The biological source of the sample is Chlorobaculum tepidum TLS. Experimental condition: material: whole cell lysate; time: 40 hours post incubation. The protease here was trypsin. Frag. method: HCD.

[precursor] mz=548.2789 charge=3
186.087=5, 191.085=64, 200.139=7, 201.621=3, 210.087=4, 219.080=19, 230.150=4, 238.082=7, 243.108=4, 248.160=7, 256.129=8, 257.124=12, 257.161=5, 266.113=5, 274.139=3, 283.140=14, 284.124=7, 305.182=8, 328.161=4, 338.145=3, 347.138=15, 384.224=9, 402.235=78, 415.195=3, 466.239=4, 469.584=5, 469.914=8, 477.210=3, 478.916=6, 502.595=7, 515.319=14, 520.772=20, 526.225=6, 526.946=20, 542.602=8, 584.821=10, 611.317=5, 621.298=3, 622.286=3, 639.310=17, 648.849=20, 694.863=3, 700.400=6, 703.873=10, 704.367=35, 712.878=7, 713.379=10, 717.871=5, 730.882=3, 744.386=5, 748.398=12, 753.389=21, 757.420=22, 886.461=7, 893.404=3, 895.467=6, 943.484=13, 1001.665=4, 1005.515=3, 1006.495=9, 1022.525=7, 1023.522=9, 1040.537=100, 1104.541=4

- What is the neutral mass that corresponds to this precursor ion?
  1641.815 Da, obtained as 3 × (m/z − 1.00728).

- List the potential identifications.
  M(ox)AQGAKPGEGGQLPGTK
Match confidence: 99%

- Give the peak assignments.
  * 186.087 = QG internal
* 191.085 = a2
* 200.139 = AK internal
* 201.621 = y4²⁺
* 219.080 = b2
* 230.150 = y2-H2O
* 243.108 = GGQ internal
* 248.160 = y2
* 256.129 = PGT internal
* 257.124 = AQG internal
* 257.161 = GAK internal
* 266.113 = PGE-H2O internal
* 283.140 = b3-CH4SO
* 284.124 = PGE internal
* 305.182 = y3
* 328.161 = AQGA internal
* 347.138 = b3
* 384.224 = y4-H2O
* 402.235 = y4
* 515.319 = y5
* 520.772 = y11²⁺
* 526.225 = PGEGGQ internal
* 526.946 = parent-CH4SO³⁺
* 542.602 = parent-NH3³⁺
* 584.821 = y12²⁺
* 621.298 = b13²⁺
* 648.849 = y14²⁺
* 700.400 = y7
* 703.873 = y15-H2O²⁺
* 704.367 = y15-NH3²⁺
* 712.878 = y15²⁺
* 713.379 = y15²⁺ isotope
* 748.398 = y16²⁺
* 757.420 = y8
* 886.461 = y9
* 943.484 = y10
* 1022.525 = y11-H2O
* 1023.522 = y11-H2O isotope
* 1040.537 = y11

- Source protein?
  Glutamate synthase [NADPH] large chain (gltB, Q8KFC6), residues 967 to 983.

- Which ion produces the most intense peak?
  You are looking at y11 at m/z 1040.537, which corresponds to the last 11 residues (PGEGGQLPGTK), charge 1+.

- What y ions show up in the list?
  y2, y3, y4, y5, y7, y8, y9, y10, y11, y12, y14, y15 and y16.